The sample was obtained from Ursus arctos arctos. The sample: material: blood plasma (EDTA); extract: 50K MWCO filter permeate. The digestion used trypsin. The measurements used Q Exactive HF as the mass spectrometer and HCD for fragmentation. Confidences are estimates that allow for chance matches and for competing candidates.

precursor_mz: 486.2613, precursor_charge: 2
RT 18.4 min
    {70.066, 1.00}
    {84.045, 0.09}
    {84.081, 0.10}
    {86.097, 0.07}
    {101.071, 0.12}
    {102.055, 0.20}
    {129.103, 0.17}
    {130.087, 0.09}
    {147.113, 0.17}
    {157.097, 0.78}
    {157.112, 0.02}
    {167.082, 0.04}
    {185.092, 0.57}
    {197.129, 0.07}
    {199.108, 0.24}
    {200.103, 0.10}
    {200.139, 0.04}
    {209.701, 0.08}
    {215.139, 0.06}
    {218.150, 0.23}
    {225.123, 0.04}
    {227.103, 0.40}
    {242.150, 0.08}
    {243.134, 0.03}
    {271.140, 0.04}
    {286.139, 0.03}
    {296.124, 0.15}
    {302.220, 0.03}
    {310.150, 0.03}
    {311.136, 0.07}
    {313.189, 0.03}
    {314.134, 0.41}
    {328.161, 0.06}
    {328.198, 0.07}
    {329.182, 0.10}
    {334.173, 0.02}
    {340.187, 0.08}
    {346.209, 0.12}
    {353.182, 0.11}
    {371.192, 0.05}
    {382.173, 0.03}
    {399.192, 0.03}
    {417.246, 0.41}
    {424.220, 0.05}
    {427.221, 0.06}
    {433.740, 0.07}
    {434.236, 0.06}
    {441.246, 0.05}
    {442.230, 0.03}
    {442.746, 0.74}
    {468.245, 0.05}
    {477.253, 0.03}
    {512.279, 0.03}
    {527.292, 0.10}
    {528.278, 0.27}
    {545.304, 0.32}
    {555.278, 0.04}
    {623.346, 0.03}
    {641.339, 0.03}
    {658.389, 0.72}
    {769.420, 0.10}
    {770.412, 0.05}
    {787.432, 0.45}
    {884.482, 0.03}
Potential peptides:
1. SPELQAQAK [99%]
Modified residues: none | Calculated mass: 970.5084 Da | Error: -0.3 ppm | Backbone bonds with an ion: 8 of 8 | Observed mass: 970.508 Da | Residues the ladder does not order: none
Matched peaks: 70.066 [imm P], 84.045 [imm E-H2O], 84.081 [imm K-NH3], 86.097 [imm L/I], 101.071 [imm Q], 102.055 [imm E], 129.103 [y1-H2O], 130.087 [y1-NH3], 147.113 [y1], 157.097 [a2], 167.082 [b2-H2O], 185.092 [b2], 199.108 [int PE-CO], 200.103 [int QA], 200.139 [y2-H2O], 215.139 [int EL-CO], 218.150 [y2], 225.123 [int EL-H2O], 227.103 [int PE], 242.150 [int LQ], 243.134 [int EL], 271.140 [int AQA], 286.139 [a3], 296.124 [b3-H2O], 313.189 [int LQA], 314.134 [b3], 328.161 [int QAQ], 328.198 [y3-H2O], 329.182 [y3-NH3], 340.187 [int PEL], 346.209 [y3], 353.182 [int ELQ-H2O], 371.192 [int ELQ], 417.246 [y4], 427.221 [b4], 433.740 [y8-H2O^2], 434.236 [y8-NH3^2], 441.246 [int LQAQ], 442.230 [int ELQA], 442.746 [y8^2], 468.245 [int PELQ], 477.253 [precursor-H2O^2], 528.278 [y5-NH3], 545.304 [y5], 555.278 [b5], 658.389 [y6], 769.420 [y7-H2O], 770.412 [y7-NH3], 787.432 [y7], 884.482 [y8]